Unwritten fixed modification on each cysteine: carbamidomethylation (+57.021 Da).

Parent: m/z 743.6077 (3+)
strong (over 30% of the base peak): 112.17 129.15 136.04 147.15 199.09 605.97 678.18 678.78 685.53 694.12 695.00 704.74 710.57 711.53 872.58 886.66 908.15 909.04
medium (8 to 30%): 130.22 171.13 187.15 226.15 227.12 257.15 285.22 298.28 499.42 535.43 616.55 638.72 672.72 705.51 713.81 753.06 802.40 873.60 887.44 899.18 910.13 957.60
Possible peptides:
* HFYSS[Phospho]S[Phospho]ESEEEEESHKK (25%)
* HFYS[Phospho]S[Phospho]SESEEEEESHKK (10%)
* HFYS[Phospho]SS[Phospho]ESEEEEESHKK (10%)
* HFYSS[Phospho]SES[Phospho]EEEEESHKK (10%)
Positional isomers that this scan does not fully resolve.
Measured neutral mass: 2227.801 Da
Peak labels, taking the likeliest candidate: y1 at 147.15, y4 at 499.42, y7 at 886.66, y10++ at 616.55, b2 at 285.22, b4 at 535.43, b16+++ at 695.00, y1-H2O at 129.15, a2 or y2-H2O at 257.15, imm(Y) at 136.04

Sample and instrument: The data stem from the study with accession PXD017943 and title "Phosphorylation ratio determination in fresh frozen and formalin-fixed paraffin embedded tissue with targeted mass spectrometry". Sample organism: Homo sapiens. The sample: material: fresh frozen brain tissue; clinical group: normal brain. The spectra were recorded on Orbitrap Fusion Lumos. Fragment tolerance: 0.5 m/z.